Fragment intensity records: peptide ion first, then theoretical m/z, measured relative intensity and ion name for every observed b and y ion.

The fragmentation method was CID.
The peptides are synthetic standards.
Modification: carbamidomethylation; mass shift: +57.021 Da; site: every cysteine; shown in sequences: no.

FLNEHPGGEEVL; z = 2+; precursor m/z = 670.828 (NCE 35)
> 231.170:3 y2+
> 261.160:5 b2+
> 360.213:1 y3+
> 375.203:2 b3+
> 398.193:1 b7++
> 419.209:1 y8++
> 483.730:2 y9++
> 489.255:1 y4+
> 491.225:2 b9++
> 504.245:4 b4+
> 540.751:15 y10++
> 546.277:2 y5+
> 555.746:19 b10++
> 597.293:37 y11++
> 603.298:2 y6+
> 605.280:100 b11++
> 641.304:14 b5+
> 700.351:12 y7+
> 738.357:1 b6+
> 795.378:1 b7+
> 837.410:7 y8+
> 852.400:1 b8+
> 966.453:5 y9+
> 981.442:5 b9+
> 1080.496:20 y10+
> 1110.485:19 b10+
> 1193.580:1 y11+
> 1209.553:6 b11+

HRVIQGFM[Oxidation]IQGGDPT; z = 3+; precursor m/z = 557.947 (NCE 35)
> 197.121:1 b3++
> 217.118:17 y2+
> 253.664:1 b4++
> 294.167:1 b2+
> 317.693:3 b5++
> 332.145:1 y3+
> 346.204:1 b6++
> 389.167:1 y4+
> 393.236:1 b3+
> 419.738:7 b7++
> 446.188:4 y5+
> 493.255:17 b8++
> 506.320:3 b4+
> 549.797:8 b9++
> 574.247:3 y6+
> 613.827:27 b10++
> 634.378:2 b5+
> 642.338:4 b11++
> 670.848:5 b12++
> 687.331:1 y7+
> 691.400:1 b6+
> 728.362:100 b13++
> 767.888:1 y14++
> 776.888:7 b14++
> 834.366:1 y8+
> 838.468:1 b7+
> 981.435:1 y9+
> 985.504:1 b8+
> 1038.456:1 y10+
> 1098.588:1 b9+
> 1166.515:1 y11+

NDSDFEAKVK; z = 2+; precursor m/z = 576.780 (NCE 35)
> 230.077:29 b2+
> 246.181:15 y2+
> 317.109:6 b3+
> 361.216:8 y6++
> 374.276:10 y3+
> 418.729:3 y7++
> 432.136:15 b4+
> 445.313:31 y4+
> 462.245:100 y8++
> 503.727:1 b9++
> 519.759:36 y9++
> 579.205:1 b5+
> 708.247:8 b6+
> 721.424:56 y6+
> 779.284:8 b7+
> 836.451:45 y7+
> 907.379:7 b8+
> 923.483:81 y8+
> 1006.448:23 b9+
> 1038.510:5 y9+

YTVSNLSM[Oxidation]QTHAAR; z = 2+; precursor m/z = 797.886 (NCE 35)
> 246.156:6 y2+
> 265.118:4 b2+
> 317.193:19 y3+
> 451.219:3 b4+
> 454.252:44 y4+
> 515.759:4 y9++
> 555.300:30 y5+
> 565.262:3 b5+
> 572.780:11 y10++
> 616.296:58 y11++
> 665.830:53 y12++
> 675.311:2 b12++
> 678.346:11 b6+
> 683.358:27 y6+
> 716.354:11 y13++
> 830.394:23 y7+
> 912.413:1 b8+
> 917.426:100 y8+
> 1030.510:29 y9+
> 1040.472:5 b9+
> 1141.519:5 b10+
> 1144.553:28 y10+
> 1231.585:27 y11+
> 1278.578:19 b11+
> 1330.653:4 y12+
> 1420.653:23 b13+

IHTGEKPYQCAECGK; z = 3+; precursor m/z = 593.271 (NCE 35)
> 204.134:1 y2+
> 205.113:1 b4++
> 251.150:30 b2+
> 333.682:1 b6++
> 352.198:4 b3+
> 362.641:1 y6++
> 364.165:7 y3+
> 382.208:1 b7++
> 409.219:1 b4+
> 426.671:1 y7++
> 463.740:1 b8++
> 493.208:2 y4+
> 508.202:1 y8++
> 527.769:1 b9++
> 538.262:1 b5+
> 556.729:11 y9++
> 564.245:2 y5+
> 607.785:1 b10++
> 620.776:5 y10++
> 643.303:2 b11++
> 666.357:1 b6+
> 685.297:2 y11++
> 707.825:5 b12++
> 713.808:29 y12++
> 724.275:5 y6+
> 764.332:100 y13++
> 787.840:4 b13++
> 816.351:15 b14++
> 832.861:2 y14++
> 852.334:2 y7+
> 926.473:1 b8+
> 1015.397:1 y8+
> 1054.532:1 b9+
> 1112.450:5 y9+
> 1214.562:1 b10+
> 1240.545:1 y10+
> 1285.599:1 b11+
> 1414.642:1 b12+
> 1426.609:1 y12+

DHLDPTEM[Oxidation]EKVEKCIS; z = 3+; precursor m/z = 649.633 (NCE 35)
> 219.134:1 y2+
> 241.106:1 b4++
> 253.093:37 b2+
> 254.133:5 y4++
> 289.632:1 b5++
> 340.156:1 b6++
> 366.177:20 b3+
> 368.189:1 y6++
> 379.165:4 y3+
> 432.236:2 y7++
> 478.195:1 b8++
> 481.204:32 b4+
> 496.758:3 y8++
> 507.260:6 y4+
> 542.716:3 b9++
> 578.257:7 b5+
> 606.764:3 b10++
> 634.797:9 y10++
> 636.302:7 y5+
> 656.298:2 b11++
> 679.305:3 b6+
> 685.321:2 y11++
> 720.819:16 b12++
> 733.847:100 y12++
> 735.371:34 y6+
> 784.867:14 b13++
> 791.360:64 y13++
> 808.347:10 b7+
> 847.902:95 y14++
> 863.466:4 y7+
> 864.882:7 b14++
> 916.432:1 y15++
> 921.424:5 b15++
> 955.383:2 b8+
> 992.508:2 y8+
> 1084.425:5 b9+
> 1139.543:1 y9+
> 1212.520:1 b10+
> 1268.586:1 y10+
> 1311.589:1 b11+
> 1440.631:1 b12+
> 1466.687:1 y12+
> 1568.726:1 b13+

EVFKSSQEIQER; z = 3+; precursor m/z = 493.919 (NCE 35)
> 175.119:3 y1+
> 216.614:4 y3++
> 229.118:2 b2+
> 273.156:15 y4++
> 304.162:18 y2+
> 337.677:7 y5++
> 339.676:1 b6++
> 401.706:8 y6++
> 432.220:100 y3+
> 445.222:5 y7++
> 468.227:1 b8++
> 504.282:1 b4+
> 524.769:1 b9++
> 545.304:33 y4+
> 552.786:22 y9++
> 588.798:1 b10++
> 591.314:1 b5+
> 626.320:25 y10++
> 653.320:1 b11++
> 674.347:30 y5+
> 678.346:1 b6+
> 802.405:1 y6+
> 806.404:1 b7+
> 935.447:1 b8+
> 976.469:1 y8+
> 1048.531:1 b9+